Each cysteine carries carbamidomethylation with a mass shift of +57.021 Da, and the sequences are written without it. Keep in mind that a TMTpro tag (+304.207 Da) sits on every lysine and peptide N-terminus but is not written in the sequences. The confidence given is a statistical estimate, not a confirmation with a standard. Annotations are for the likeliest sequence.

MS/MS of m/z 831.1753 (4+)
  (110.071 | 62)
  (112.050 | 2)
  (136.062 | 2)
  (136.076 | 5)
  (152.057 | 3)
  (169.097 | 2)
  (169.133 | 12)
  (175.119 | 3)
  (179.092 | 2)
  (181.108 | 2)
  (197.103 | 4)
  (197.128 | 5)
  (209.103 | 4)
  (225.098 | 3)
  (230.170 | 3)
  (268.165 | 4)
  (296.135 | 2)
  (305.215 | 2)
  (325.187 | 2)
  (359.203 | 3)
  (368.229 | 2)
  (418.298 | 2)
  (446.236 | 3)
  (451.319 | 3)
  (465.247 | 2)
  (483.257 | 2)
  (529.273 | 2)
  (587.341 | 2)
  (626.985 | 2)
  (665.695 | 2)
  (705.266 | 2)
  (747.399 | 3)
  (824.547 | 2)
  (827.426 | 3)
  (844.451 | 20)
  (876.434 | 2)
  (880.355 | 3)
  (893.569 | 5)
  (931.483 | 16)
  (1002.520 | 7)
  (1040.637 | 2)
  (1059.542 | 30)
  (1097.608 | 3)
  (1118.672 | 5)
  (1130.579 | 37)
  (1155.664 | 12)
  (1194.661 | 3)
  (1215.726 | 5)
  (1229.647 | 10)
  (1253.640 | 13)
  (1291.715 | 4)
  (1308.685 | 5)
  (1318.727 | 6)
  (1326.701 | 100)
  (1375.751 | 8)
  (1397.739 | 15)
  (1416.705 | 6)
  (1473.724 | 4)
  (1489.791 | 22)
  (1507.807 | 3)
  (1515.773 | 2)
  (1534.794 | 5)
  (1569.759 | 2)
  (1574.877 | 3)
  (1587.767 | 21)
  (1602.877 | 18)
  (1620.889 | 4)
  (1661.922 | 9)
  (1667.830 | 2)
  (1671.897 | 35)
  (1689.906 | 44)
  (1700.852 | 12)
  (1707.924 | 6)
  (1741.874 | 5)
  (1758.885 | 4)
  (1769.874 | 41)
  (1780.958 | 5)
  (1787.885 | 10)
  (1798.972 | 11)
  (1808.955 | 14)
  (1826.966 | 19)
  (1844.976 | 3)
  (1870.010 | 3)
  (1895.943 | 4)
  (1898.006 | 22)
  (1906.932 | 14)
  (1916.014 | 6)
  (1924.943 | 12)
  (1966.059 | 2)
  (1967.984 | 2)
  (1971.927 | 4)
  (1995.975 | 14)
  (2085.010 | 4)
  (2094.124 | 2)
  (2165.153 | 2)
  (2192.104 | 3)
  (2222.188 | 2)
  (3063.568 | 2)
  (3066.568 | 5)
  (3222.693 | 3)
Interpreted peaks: immonium H at 110.071 | immonium Y at 136.076 | internal AP at 169.097 | internal PV-CO at 169.133 | y1 at 175.119 | internal HA-CO at 181.108 | internal SH-CO at 197.103 | internal PV at 197.128 | internal HA at 209.103 | internal SH at 225.098 | internal APV at 268.165 | internal SHA at 296.135 | whole tag at 305.215 | internal PVAG at 325.187 | y3 at 359.203 | y4 at 446.236 | internal PVAGAS at 483.257 | y7 at 747.399 | b2 at 824.547 | y8-NH3 at 827.426 | y8 at 844.451 | b3-H3PO4 at 893.569 | y9 at 931.483 | y10 at 1002.520 | b4-H3PO4 at 1040.637 | y11 at 1059.542 | y12 at 1130.579 | b5-H3PO4 at 1155.664 | y13 at 1229.647 | b5 at 1253.640 | y14-H2O at 1308.685 | b6-H3PO4 at 1318.727 | y14 at 1326.701 | b7-H3PO4 at 1375.751 | y15 at 1397.739 | b6 at 1416.705 | b7 at 1473.724 | b8-H3PO4 at 1489.791 | y16 at 1534.794 | b8-H2O at 1569.759 | b8 at 1587.767 | b9-H3PO4 at 1602.877 | b10-H3PO4 at 1689.906 | b9 at 1700.852 | b10-H2O at 1769.874 | b10 at 1787.885 | b11-H3PO4 at 1826.966 | b12-H3PO4 at 1898.006 | b11-H2O at 1906.932 | b11 at 1924.943 | a12 at 1967.984 | b12 at 1995.975 | b14-H3PO4 at 2094.124 | b15-H3PO4 at 2165.153 | b14 at 2192.104 | b16-H3PO4 at 2222.188
Proposed peptide: SKS[Phospho]FDYGNLSHAPVAGASPSTLSPSR [0.95]
Chemical formula: C130[13C]14H228N35[15N]4O48P; Monoisotopic mass: 3320.6688 Da; Error: +1.0 ppm; Intensity explained: 78%; Cleavages seen: 19 of 25; Protein match: Human immunodeficiency virus type I enhancer-binding protein 2 homolog (Hivep2, Q00900)

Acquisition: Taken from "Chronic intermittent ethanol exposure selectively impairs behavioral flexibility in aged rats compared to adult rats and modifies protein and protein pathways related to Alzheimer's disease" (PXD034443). Taxonomy: Rattus norvegicus. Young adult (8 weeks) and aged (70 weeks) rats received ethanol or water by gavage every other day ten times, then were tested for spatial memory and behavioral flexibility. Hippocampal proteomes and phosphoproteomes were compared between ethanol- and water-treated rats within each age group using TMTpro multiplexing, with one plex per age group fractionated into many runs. The sample: material: hippocampus; time: young adult (8 weeks old at start); extract: phosphopeptide enrichment; tmt mix: ethanol gavage and water gavage rats; fraction: 10. The digestion used trypsin. Data were collected on Q Exactive HF.